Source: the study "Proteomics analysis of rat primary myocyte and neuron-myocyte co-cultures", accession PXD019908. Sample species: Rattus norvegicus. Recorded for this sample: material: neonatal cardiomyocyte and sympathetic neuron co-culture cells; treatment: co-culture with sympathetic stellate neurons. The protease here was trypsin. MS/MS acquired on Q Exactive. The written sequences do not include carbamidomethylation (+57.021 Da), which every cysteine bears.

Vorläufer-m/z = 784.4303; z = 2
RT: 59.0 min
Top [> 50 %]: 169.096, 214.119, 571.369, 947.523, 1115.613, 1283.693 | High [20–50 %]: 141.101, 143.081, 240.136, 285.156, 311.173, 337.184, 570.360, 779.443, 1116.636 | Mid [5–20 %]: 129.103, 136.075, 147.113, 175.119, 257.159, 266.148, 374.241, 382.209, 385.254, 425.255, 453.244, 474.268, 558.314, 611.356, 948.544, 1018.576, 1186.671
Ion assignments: AP-CO internal (141.101), b2 (143.081), AP internal (169.096), y1 (175.119), b3 (214.119), AAP internal (240.136), a4 (257.159), PAP internal (266.148), b4 (285.156), AAAP internal (311.173), APAP internal (337.184), b5 (382.209), y3 (385.254), b6 (453.244), y9++ (474.268), y11++ (558.314), y5 (611.356), y7 (779.443), y9 (947.523), y10 (1018.576), y11 (1115.613), y12 (1186.671), y13 (1283.693)
Best candidate: AAAAPAPAPAPAPEPLR
Match confidence: firm
Mods: none; Molecular formula: C71H114N20O20; Monoisotopic mass: 1566.8518 Da; Mass error: -3.7 ppm; Intensity explained: 79%; Backbone bonds with an ion: 11 of 16; Organism: Rattus norvegicus